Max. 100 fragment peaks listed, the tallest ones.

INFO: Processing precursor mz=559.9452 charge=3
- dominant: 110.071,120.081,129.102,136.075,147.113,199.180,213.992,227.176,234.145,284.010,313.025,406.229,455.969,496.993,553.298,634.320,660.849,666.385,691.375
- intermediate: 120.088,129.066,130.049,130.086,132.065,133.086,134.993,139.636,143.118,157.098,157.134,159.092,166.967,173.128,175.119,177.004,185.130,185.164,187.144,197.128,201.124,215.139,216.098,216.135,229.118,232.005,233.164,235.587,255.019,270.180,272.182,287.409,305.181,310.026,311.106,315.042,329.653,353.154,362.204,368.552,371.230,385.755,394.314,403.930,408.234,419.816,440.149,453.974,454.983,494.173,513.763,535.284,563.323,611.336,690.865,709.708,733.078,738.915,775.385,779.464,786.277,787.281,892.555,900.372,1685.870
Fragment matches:
* 147.11 = y1+
* 234.15 = y2+
* 305.18 = y3+
* 406.23 = y4+
* 553.30 = y5+
* 666.39 = y6+
* 779.46 = y7+
* 892.56 = y8+
* 494.17 = b4+
* 786.28 = b6+
* 129.10 = y1-H2O+
* 130.09 = y1-NH3+
* 216.14 = y2-H2O+
* 535.28 = y5-H2O+
* 362.20 = internal LFT
* 440.15 = internal M(ox)YE
* 120.08 = F immonium
* 136.08 = Y immonium
Ranking:
1) MSQM(ox)YEIILFTASK (fair)
2) M(ox)SQMYEIILFTASK (speculative)
Localization is not certain.
From protein: CTD small phosphatase-like protein 2 (CTDSPL2, Q05D32)
Protein's organism: Homo sapiens
Measured neutral mass: 1676.814 Da

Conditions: The sample comes from Homo sapiens. Digestion: trypsin. Fragmentation was done with HCD.